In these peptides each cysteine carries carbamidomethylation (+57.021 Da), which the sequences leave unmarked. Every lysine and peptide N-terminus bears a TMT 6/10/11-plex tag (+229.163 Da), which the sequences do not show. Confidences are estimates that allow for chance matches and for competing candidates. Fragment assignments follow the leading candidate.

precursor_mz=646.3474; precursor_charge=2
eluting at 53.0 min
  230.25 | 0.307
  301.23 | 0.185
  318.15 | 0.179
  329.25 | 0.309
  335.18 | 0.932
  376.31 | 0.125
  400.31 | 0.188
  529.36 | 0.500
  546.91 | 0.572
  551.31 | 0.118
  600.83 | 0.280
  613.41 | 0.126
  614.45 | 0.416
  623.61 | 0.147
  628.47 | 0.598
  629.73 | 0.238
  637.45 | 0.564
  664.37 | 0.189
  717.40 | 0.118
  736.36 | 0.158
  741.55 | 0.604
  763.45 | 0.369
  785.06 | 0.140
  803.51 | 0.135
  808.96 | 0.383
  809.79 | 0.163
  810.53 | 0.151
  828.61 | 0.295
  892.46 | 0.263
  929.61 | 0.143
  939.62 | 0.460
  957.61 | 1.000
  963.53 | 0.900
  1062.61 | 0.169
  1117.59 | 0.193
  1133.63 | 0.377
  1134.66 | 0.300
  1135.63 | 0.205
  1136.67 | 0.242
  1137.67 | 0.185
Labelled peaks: 957.61 is b(7), 335.18 is y(2), 963.53 is y(8), 741.55 is b(5), 628.47 is b(4), 637.45 is p-H2O^2+, 529.36 is b(3), 939.62 is b(7)-H2O, 763.45 is y(6), 329.25 is b(1), 828.61 is b(6), 892.46 is y(7), 1117.59 is b(8), 664.37 is y(5), 400.31 is b(2), 301.23 is a(1), 318.15 is y(2)-NH3, 810.53 is b(6)-H2O, 929.61 is a(7), 551.31 is y(4)
Best match: VAEVLSECR
Conf.: 99%
Modifications: only the fixed ones
Chemical formula: C51[13C]4H95N14[15N]O18S
Theoretical neutral mass: 1290.6805 Da
Share of listed intensity explained: 63%
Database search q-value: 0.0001
Protein: Short transient receptor potential channel 4-associated protein (TRPC4AP, Q8TEL6)
Location: 646-654

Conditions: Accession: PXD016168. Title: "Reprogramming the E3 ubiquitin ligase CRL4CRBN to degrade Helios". This one is from Homo sapiens. Sample conditions: run type: fraction series; strain: Jurkat; material: cells; health: T-cell acute lymphoblastic leukemia cell line; time: 4 hours; tmt channels: vehicle (DMSO) x3, ALV1 1 µM, ALV2 1 µM; fraction: 11. The proteins underwent trypsin digestion. The measurements used Orbitrap Fusion Lumos as the mass spectrometer and CID for fragmentation. Low-resolution MS/MS; allow 0.5 m/z on fragment masses.